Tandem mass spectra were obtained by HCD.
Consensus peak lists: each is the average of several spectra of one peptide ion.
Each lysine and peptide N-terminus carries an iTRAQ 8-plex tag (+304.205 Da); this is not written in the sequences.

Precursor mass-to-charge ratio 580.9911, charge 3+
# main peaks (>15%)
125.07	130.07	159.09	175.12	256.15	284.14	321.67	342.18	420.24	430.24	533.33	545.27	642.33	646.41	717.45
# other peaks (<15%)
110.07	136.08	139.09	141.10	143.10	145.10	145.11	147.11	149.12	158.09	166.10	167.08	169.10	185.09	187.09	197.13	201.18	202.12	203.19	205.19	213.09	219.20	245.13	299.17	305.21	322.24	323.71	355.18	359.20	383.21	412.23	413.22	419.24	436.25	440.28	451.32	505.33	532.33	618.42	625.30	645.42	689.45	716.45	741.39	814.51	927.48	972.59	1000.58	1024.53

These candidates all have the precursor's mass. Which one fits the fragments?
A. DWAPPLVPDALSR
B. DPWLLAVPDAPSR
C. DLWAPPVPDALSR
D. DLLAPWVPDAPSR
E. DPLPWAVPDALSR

Option D: DLLAPWVPDAPSR.

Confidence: 99%
Assignments: 141.10 [int. AP-CO], 158.09 [y1-NH3], 159.09 [imm(W)], 167.08 [int. PS-H2O], 169.10 [int. AP], 175.12 [y1], 185.09 [int. PS], 197.13 [int. VP], 213.09 [int. PD], 245.13 [y2-NH3], 256.15 [int. PW-CO], 284.14 [int. PW], 305.21 [intact tag], 321.67 [y6^2], 342.18 [y3-NH3], 355.18 [int. APW], 359.20 [y3], 383.21 [int. PWV], 412.23 [y4-H2O], 413.22 [y4-NH3], 420.24 [b1], 430.24 [y4], 505.33 [a2], 533.33 [b2], 545.27 [y5], 618.42 [a3], 625.30 [y6-NH3], 642.33 [y6], 646.41 [b3], 689.45 [a4], 717.45 [b4], 741.39 [y7], 814.51 [b5], 927.48 [y8], 972.59 [a6], 1000.58 [b6], 1024.53 [y9]